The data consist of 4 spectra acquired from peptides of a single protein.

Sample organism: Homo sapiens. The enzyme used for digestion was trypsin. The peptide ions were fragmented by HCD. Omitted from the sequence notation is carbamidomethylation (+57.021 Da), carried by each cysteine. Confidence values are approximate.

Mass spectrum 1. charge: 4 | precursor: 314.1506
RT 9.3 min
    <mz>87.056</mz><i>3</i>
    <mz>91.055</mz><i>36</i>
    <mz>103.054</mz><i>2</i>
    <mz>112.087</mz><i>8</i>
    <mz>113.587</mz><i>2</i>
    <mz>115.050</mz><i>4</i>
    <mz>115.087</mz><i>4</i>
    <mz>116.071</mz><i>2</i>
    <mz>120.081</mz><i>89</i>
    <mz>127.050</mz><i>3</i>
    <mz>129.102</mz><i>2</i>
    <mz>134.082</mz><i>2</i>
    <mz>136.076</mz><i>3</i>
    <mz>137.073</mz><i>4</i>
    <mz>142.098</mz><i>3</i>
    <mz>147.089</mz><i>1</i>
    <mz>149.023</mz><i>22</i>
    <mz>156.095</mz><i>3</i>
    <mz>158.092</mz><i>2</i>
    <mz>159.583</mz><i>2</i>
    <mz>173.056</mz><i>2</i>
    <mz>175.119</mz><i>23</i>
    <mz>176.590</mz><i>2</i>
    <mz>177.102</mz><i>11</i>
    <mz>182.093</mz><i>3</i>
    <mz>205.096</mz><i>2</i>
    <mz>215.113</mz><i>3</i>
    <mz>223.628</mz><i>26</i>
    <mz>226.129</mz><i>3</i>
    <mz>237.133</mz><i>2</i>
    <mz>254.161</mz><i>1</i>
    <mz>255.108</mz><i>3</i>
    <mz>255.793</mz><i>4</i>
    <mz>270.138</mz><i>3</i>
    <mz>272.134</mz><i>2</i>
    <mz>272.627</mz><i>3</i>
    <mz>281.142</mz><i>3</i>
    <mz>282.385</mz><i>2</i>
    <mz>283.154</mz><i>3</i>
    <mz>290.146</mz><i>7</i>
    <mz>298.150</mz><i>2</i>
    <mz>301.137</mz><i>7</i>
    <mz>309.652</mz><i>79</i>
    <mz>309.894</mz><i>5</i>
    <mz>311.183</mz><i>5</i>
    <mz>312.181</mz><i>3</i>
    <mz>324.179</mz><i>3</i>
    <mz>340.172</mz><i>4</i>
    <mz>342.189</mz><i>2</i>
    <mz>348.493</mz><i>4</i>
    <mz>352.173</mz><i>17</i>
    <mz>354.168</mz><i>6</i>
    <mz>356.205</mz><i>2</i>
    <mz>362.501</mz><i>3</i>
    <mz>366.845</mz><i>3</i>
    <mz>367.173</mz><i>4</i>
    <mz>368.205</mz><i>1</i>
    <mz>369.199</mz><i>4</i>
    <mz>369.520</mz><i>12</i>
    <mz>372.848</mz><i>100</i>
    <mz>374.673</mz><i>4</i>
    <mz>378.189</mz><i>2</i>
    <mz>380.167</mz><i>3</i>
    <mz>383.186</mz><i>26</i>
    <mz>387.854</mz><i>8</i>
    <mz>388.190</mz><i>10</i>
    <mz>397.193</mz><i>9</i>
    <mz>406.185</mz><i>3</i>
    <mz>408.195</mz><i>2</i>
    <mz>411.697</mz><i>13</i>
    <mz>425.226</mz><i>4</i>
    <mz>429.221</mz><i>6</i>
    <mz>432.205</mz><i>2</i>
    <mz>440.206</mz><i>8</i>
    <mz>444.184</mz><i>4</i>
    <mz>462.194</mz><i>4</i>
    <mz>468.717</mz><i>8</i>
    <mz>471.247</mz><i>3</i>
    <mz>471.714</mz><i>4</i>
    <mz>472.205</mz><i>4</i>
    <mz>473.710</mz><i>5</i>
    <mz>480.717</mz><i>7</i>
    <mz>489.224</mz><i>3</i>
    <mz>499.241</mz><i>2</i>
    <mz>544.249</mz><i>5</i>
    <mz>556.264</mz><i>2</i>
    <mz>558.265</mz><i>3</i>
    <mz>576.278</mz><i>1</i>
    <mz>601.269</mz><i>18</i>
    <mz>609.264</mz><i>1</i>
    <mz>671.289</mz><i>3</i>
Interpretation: M(+15.99)R(+14.02)GGGFGDRDR
Certainty: 99%
Assignments: 120.081 immonium F, 309.652 y5++, 223.628 y3++, 383.186 y6++, 175.119 y1, 601.269 y5-NH3, 411.697 y7++, 369.520 y10+++, 177.102 internal GF-CO, 440.206 y8++, 112.087 immonium R-NH3, 468.717 y9++, 290.146 y2, 429.221 y3-NH3, 309.894 prec-NH3++++, 544.249 y4-NH3, 311.183 b3-CH4SO, 255.793 y6+++, 425.226 b5-CH4SO, 115.050 internal GG, 374.673 y6-NH3++, 444.184 internal GDRD, 281.142 y4++, 489.224 b5, 272.627 y4-NH3++, 87.056 internal GG-CO, 215.113 y3-NH3++, 159.583 b2++, 205.096 internal GF, 173.056 internal GD, 272.134 y2-H2O, 342.189 internal R(+14.02)GGG, 432.205 b4, 298.150 prec-CH4SO++++, 158.092 y1-NH3, 254.161 b2-CH4SO, 368.205 b4-CH4SO

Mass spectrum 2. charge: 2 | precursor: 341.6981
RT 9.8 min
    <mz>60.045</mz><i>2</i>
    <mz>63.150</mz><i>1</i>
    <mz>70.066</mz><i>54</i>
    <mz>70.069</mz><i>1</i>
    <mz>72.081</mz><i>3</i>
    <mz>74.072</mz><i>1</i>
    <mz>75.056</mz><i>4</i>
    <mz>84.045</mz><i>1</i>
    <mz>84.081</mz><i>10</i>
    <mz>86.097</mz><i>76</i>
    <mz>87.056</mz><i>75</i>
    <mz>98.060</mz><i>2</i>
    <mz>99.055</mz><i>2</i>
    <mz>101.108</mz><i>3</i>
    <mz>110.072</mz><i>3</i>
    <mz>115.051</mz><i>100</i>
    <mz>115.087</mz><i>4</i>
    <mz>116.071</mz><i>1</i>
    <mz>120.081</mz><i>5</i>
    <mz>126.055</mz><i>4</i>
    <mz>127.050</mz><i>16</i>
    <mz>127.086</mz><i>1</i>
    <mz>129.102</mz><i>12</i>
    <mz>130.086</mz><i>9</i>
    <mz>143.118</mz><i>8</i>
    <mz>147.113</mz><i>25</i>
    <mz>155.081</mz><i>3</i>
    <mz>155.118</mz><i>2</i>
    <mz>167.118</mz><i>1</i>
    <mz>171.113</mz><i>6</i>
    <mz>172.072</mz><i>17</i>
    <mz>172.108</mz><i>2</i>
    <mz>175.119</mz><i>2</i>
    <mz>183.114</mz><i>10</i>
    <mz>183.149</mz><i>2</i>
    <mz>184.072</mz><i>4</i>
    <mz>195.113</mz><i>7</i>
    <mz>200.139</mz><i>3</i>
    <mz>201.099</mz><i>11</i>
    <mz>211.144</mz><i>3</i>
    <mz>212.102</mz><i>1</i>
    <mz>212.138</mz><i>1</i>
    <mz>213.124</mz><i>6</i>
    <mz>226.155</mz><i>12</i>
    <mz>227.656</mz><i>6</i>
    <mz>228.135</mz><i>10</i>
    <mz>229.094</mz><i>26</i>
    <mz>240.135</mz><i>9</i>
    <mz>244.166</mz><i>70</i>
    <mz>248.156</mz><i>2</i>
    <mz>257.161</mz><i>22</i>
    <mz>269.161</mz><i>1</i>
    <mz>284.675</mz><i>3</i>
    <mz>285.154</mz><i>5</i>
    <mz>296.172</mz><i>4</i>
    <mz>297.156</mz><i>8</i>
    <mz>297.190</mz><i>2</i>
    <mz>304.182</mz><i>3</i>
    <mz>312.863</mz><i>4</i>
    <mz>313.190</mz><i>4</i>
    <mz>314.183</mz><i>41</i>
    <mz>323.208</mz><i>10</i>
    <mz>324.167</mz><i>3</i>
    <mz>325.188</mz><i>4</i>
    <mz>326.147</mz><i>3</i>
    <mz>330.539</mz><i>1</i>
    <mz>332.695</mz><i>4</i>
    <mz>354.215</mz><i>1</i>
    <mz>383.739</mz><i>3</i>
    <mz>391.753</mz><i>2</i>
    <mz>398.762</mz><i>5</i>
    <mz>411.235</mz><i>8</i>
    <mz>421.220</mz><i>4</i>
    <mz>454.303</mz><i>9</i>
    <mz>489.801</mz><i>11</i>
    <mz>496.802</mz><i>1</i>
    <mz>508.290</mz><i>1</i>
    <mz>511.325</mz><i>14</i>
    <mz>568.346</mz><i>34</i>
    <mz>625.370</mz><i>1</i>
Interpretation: GGGGLPPK
Certainty: 99%
Assignments: 115.051 b2, 86.097 immonium L/I, 87.056 a2, 244.166 y2, 70.066 immonium P, 568.346 y6, 229.094 b4, 147.113 y1, 172.072 b3, 511.325 y5, 129.102 y1-H2O, 226.155 y2-H2O, 201.099 a4, 323.208 y3-H2O, 84.081 immonium K-NH3, 228.135 internal GGL, 454.303 y4, 130.086 y1-NH3, 143.118 internal GL-CO, 195.113 internal PP, 227.656 y4++, 171.113 internal GL, 285.154 internal GGGL, 421.220 b6-H2O, 332.695 prec-H2O++, 325.188 internal GGLP, 313.190 y7++, 324.167 b5-H2O, 211.144 internal LP, 101.108 immonium K, 284.675 y6++, 183.149 internal LP-CO, 625.370 y7, 167.118 internal PP-CO

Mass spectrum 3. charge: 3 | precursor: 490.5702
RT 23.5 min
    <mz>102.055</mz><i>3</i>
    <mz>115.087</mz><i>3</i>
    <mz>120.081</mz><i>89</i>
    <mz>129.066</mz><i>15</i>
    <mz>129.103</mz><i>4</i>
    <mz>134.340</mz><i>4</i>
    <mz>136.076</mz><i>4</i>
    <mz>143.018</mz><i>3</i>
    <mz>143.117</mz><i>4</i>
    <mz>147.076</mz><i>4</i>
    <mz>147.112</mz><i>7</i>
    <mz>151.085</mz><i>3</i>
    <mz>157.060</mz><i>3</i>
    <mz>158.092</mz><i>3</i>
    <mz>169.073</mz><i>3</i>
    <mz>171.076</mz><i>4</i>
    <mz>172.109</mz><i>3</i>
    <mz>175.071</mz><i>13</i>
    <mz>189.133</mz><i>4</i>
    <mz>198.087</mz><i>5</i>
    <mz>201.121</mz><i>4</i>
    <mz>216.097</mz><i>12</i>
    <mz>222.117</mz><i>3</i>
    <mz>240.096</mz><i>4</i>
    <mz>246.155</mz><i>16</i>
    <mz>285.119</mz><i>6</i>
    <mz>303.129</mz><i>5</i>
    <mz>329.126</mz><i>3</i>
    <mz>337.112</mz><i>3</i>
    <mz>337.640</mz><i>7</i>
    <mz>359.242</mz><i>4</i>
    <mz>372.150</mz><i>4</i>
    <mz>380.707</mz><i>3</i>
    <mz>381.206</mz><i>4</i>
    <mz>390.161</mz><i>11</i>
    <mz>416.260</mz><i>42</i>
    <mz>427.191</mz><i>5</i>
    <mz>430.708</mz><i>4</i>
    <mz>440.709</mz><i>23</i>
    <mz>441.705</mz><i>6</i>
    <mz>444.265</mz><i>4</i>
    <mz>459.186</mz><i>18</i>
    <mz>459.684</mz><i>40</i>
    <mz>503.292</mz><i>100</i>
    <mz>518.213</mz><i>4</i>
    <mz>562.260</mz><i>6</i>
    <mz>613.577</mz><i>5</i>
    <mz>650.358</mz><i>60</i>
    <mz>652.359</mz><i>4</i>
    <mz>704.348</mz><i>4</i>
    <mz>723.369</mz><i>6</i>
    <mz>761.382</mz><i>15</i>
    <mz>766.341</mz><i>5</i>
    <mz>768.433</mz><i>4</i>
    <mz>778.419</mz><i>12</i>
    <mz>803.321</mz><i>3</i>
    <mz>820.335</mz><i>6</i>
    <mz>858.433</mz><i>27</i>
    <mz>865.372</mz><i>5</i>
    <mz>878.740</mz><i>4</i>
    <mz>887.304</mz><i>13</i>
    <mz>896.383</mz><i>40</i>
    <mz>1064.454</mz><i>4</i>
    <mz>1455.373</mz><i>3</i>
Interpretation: SSQSSSQQFSGIGR(+14.02)
Certainty: 99%
Assignments: 503.292 y5, 120.081 immonium F, 650.358 y6, 416.260 y4, 459.186 b5-H2O, 246.155 y2, 175.071 b2, 216.097 internal SQ, 778.419 y7, 390.161 b4, 285.119 b3-H2O, 820.335 b8, 303.129 b3, 198.087 internal SQ-H2O, 147.076 a2, 359.242 y3, 189.133 y1, 372.150 b4-H2O, 157.060 b2-H2O, 803.321 b8-NH3, 380.707 y7-H2O++, 172.109 y1-NH3

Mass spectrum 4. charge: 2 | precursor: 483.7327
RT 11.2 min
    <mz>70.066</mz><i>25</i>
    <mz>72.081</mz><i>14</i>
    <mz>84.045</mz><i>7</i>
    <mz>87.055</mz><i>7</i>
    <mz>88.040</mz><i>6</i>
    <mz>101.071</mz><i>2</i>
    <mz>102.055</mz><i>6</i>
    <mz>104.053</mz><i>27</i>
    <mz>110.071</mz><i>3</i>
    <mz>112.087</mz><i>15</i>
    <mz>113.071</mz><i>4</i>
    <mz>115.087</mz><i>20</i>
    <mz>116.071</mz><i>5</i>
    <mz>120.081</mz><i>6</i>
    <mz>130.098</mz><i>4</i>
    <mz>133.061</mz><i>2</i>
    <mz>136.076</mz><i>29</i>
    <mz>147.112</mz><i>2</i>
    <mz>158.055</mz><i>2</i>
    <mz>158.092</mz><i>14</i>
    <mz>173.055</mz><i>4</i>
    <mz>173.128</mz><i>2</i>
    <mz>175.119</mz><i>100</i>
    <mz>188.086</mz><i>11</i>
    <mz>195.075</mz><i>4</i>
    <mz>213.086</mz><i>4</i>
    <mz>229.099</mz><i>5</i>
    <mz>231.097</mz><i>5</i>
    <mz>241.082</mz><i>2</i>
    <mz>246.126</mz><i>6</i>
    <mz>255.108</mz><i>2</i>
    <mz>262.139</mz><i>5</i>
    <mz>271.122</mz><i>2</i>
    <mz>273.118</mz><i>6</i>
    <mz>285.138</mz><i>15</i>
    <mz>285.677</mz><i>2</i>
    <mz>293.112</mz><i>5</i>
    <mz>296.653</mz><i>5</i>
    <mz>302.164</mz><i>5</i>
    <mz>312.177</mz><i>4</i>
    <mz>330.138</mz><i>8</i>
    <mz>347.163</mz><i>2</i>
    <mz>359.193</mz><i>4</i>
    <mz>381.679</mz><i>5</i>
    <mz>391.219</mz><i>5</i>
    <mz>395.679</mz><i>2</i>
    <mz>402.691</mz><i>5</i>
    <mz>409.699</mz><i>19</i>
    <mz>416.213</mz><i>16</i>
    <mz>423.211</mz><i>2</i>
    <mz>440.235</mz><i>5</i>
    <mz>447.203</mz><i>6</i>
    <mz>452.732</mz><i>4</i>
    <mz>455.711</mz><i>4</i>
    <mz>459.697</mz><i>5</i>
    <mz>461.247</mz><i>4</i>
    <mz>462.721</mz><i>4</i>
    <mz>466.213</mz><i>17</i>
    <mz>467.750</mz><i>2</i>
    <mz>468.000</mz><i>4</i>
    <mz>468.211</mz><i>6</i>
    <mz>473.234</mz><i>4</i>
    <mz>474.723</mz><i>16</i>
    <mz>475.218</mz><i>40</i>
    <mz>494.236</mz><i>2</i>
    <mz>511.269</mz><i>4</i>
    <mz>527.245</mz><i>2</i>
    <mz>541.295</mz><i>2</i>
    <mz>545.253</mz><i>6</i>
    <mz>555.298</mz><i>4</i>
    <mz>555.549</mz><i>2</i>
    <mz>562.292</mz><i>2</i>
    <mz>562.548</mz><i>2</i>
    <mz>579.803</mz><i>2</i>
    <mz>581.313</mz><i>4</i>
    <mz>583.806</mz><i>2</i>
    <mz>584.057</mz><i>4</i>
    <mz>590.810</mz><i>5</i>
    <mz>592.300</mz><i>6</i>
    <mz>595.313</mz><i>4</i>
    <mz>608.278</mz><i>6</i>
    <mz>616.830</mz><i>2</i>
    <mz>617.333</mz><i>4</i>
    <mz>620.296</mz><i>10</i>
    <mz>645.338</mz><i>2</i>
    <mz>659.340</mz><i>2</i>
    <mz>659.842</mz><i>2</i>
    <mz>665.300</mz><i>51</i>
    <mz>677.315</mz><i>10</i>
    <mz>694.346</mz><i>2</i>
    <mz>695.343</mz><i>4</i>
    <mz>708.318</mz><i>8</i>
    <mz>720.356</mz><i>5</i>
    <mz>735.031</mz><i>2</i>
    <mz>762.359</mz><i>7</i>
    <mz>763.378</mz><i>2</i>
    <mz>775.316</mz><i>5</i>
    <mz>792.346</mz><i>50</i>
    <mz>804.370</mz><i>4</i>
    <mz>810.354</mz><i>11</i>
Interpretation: MR(+14.02)GGGFGDR
Certainty: 99%
Assignments: 175.119 y1, 665.300 y7, 792.346 b8, 475.218 prec-NH3++, 104.053 immonium M, 409.699 y8-NH3++, 416.213 b4, 474.723 prec-H2O++, 285.138 b2-NH3, 112.087 immonium R-NH3, 158.092 y1-NH3, 677.315 b7, 620.296 b6, 330.138 y3-NH3, 120.081 immonium F, 592.300 a6, 88.040 immonium D, 273.118 y2-NH3, 608.278 y6, 775.316 b8-NH3, 302.164 b2, 473.234 b5, 173.055 internal GD, 347.163 y3, 494.236 y4

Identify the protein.
Probable ATP-dependent RNA helicase DDX17 (DDX17, Q92841).

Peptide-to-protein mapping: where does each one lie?
MRGGGFGDR (80-88), MRGGGFGDRDR (80-90), GGGGLPPK (101-108), SSQSSSQQFSGIGR (671-684).

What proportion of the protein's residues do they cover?
33 of 729 residues covered (5%).